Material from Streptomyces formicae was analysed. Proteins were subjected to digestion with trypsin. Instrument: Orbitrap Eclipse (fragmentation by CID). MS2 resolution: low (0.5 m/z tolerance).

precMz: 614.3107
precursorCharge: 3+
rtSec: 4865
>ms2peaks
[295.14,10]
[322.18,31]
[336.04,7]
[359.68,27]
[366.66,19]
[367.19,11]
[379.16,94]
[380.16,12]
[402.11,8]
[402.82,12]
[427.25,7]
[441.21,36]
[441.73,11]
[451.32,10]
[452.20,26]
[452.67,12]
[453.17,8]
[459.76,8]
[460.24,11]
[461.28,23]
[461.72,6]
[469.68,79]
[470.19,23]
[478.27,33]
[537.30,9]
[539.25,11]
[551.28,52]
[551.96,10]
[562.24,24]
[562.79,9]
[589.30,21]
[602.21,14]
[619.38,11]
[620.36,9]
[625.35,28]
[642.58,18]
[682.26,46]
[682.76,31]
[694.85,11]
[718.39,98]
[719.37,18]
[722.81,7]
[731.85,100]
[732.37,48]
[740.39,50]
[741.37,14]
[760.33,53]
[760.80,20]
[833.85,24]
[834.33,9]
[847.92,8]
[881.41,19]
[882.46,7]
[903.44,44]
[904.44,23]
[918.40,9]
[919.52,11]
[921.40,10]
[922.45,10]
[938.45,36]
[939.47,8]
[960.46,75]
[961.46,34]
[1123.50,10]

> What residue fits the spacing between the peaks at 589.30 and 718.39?
Subtraction gives 129.09, which matches the residue mass of glutamate (E) (129.04).

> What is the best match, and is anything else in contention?
(tmtpro)-GVQEYGYDFVGFR, secure

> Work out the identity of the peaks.
731.85  b10 2+
718.39  b4
379.16  y3
469.68  b6 2+
960.46  y8
760.33  b11 2+
551.28  b7 2+
740.39  y6 or y12 2+
682.26  b9 2+
903.44  y7
938.45  b6
961.46  y8 isotope
478.27  y4
322.18  y2
625.35  y5
452.20  y7 2+
833.85  b12 2+
562.24  y9 2+
904.44  y7 isotope
461.28  b2 or y4-NH3
589.30  b3
881.41  b5
719.37  b4 isotope
380.16  y3 isotope
460.24  y4-H2O
1123.50  y9
939.47  b6 isotope
722.81  b10-H2O 2+
882.46  b5 isotope